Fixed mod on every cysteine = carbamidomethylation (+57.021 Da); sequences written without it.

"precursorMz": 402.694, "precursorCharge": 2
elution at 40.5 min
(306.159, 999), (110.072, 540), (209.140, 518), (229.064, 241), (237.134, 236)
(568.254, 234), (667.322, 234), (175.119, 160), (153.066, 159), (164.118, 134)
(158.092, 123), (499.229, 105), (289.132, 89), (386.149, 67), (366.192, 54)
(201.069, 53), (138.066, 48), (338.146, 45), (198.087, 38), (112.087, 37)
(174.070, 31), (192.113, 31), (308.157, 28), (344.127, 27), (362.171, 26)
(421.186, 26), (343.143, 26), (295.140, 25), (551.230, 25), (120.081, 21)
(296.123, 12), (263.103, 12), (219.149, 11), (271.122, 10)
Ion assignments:
175.12 → y1 +R
306.16 → y2 +M
421.19 → y3 +D
568.25 → y4 +F
667.32 → y5 +V
237.13 → b2 +HV
499.23 → b4 +FD
158.09 → y1-NH3
289.13 → y2-NH3
551.23 → y4-NH3
366.19 → b3-H2O
209.14 → a2
263.10 → internal FD
362.17 → internal VFD
110.07 → immonium H
112.09 → immonium R-NH3
120.08 → immonium F
Possible peptides:
- HVFDMR 99%
Molecular formula: C35H53N11O9S
Cleavages seen: 5 of 5
Source protein: Dynein axonemal assembly factor 10 (DNAAF10, Q96MX6)
Position in protein: 237-242
Species: Homo sapiens
Observed mass: 803.373 Da

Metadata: Sample source (organism): Homo sapiens. Peptide fragmentation: HCD.